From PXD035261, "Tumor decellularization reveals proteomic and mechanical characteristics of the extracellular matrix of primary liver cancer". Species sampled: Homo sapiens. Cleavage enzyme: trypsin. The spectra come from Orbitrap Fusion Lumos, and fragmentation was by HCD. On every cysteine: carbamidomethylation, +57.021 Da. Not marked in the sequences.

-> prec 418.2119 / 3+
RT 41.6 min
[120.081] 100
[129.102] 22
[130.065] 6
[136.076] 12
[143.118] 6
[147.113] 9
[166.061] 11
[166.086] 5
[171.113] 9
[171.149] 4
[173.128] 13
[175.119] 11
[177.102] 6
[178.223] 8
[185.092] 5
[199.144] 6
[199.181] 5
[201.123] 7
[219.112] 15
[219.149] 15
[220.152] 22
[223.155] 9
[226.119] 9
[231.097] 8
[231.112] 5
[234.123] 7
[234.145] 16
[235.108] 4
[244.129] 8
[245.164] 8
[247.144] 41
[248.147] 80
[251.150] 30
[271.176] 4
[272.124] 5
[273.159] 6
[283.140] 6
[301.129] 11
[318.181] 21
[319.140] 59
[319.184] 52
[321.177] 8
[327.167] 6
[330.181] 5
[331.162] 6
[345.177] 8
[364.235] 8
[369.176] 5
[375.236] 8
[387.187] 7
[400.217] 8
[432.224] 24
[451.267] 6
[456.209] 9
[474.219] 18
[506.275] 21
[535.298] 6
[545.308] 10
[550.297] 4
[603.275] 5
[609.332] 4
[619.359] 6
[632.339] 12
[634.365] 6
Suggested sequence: DKTEFSIIHY 99%
Chemical formula: C58H85N13O18
Precursor mass error: +0.3 ppm
Backbone bonds with an ion: 7 of 9
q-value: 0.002
Neutral mass: 1251.614 Da
Peptide ends: one end was not made by the enzyme
What each peak is:
F immonium: 120.081
Y immonium: 136.076
b2-H2O+: 226.119
b2+: 244.129
y4++: 273.159
y2-H2O+: 301.129
y2+: 319.140
b3-H2O+: 327.167
b3+: 345.177
internal IIH: 364.235
y3+: 432.224
internal SIIH: 451.267
b4-H2O+: 456.209
b4+: 474.219
y4+: 545.308
b5-H2O+: 603.275
y5+: 632.339